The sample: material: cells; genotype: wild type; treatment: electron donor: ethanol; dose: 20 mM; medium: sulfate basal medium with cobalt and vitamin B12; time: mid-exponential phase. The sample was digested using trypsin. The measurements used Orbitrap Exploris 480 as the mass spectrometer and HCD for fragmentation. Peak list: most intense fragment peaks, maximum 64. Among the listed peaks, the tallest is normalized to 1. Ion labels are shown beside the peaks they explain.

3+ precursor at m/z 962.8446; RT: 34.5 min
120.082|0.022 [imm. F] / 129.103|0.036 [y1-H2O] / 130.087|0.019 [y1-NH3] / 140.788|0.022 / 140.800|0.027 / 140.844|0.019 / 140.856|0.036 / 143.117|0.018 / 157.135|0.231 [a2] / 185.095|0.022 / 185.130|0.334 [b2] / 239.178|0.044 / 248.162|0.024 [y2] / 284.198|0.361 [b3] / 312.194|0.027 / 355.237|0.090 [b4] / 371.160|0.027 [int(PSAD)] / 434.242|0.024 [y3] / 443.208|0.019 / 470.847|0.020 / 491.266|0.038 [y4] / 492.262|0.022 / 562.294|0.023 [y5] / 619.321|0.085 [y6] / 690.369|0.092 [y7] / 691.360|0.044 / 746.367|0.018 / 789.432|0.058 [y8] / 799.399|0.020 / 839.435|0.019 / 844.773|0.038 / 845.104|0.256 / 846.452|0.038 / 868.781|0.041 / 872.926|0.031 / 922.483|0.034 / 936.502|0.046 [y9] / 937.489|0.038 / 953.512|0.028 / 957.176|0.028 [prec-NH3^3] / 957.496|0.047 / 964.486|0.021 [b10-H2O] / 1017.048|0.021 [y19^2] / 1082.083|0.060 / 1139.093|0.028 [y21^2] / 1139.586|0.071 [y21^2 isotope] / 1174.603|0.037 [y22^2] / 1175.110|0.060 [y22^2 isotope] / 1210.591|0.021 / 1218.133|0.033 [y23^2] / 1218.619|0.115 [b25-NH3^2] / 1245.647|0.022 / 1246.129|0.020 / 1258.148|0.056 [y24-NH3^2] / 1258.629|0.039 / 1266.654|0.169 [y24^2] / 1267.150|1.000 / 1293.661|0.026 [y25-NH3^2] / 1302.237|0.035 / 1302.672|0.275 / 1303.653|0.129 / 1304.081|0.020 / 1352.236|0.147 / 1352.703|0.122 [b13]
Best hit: AIVAPSADEQTIRPDATTLFVAGAGWTK
Estimated confidence: 99%
Modifications: none
Chemical formula: C129H204N34O41
Calculated mass: 2885.4923 Da
Mass error: +6.8 ppm
Protein: Electron transfer flavoprotein subunit alpha (C3Y92_01760, A0A4P6HI49)
Protein positions: 190-217